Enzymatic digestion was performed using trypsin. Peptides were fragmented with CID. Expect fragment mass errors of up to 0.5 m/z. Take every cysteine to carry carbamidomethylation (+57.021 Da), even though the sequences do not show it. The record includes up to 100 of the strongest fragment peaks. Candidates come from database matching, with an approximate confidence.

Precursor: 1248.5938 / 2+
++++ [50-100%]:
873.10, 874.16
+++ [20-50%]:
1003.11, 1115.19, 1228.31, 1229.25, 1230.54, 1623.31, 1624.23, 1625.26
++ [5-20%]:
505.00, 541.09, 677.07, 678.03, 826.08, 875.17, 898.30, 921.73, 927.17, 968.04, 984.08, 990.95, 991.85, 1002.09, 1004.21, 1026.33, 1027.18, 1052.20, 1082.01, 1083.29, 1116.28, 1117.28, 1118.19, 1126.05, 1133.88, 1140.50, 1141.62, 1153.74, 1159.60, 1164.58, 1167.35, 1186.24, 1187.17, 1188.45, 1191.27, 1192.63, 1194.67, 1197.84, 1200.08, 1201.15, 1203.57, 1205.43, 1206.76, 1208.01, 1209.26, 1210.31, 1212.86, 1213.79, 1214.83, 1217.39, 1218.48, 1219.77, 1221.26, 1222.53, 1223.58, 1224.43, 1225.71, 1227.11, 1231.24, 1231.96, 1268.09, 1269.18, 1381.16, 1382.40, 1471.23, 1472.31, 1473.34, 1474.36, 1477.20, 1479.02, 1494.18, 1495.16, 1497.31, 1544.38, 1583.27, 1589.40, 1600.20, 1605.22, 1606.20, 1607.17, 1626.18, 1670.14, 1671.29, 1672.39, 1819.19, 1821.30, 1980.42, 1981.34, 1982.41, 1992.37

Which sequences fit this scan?
SEGGNAPNVAQGWLLEPVGDGDWK [99%]

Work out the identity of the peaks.
y4: 505.00
y6: 677.07
b9: 826.08
y8: 873.10
y8+i: 874.16
y9-H2O: 984.08
y18²⁺: 990.95
y9: 1002.09
y19²⁺: 1026.33
b12: 1082.01
y20²⁺: 1083.29
y10: 1115.19
y10+i: 1116.28
y22²⁺: 1140.50
y11: 1228.31
y11+i: 1229.25
b13: 1268.09
y13: 1471.23
b16: 1623.31

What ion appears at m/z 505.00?
Assignment for m/z 505.00: y4, i.e. the last 4 residues (GDWK), charge 1+.

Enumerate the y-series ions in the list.
y4, y6, y8, y9, y10, y11, y13, y18, y19, y20 and y22.